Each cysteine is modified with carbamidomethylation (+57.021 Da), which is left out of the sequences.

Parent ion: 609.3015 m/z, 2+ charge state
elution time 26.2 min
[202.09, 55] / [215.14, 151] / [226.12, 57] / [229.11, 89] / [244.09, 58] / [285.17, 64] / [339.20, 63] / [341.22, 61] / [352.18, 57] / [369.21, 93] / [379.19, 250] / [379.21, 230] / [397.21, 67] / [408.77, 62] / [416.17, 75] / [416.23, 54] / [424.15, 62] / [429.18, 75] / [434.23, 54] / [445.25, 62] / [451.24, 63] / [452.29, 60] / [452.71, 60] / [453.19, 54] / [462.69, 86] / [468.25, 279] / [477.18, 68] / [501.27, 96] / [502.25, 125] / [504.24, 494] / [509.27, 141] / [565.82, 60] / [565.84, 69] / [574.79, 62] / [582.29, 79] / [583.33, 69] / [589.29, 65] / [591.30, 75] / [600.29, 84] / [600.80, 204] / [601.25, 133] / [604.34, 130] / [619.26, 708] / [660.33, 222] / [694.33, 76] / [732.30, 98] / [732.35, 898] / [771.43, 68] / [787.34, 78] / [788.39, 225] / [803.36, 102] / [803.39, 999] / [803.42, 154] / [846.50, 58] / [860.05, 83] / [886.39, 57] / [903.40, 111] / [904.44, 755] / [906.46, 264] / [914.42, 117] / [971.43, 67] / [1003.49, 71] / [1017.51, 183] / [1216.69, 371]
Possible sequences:
1) EALTALDAEQ[+0.9840]R: 0.95
Chemical formula: C50H84N14O21 | Explained intensity: 51% | Bonds covered: 6 of 10 | Protein match: Peptidase, M16 family (CCNA_02721, A0A0H3CCX1) | Residues: 399-409 | Species: Caulobacter vibrioides | Residues the ladder does not order: E1-A2, A8-R11
Annotation: 504.24 [y4], 619.26 [y5], 732.35 [y6], 803.39 [y7], 904.44 [y8], 1017.51 [y9], 509.27 [y9++], 416.17 [y3-NH3], 601.25 [y5-H2O], 397.21 [b4-H2O], 468.25 [b5-H2O], 600.29 [prec-H2O++], 600.80 [prec-NH3++], 215.14 [LT internal]

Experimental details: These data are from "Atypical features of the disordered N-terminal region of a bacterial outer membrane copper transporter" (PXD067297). Sample source (organism): Caulobacter vibrioides NA1000. Sample conditions: strain: NA1000; medium: PYE. The proteins underwent trypsin digestion. Acquisition instrument: timsTOF Pro.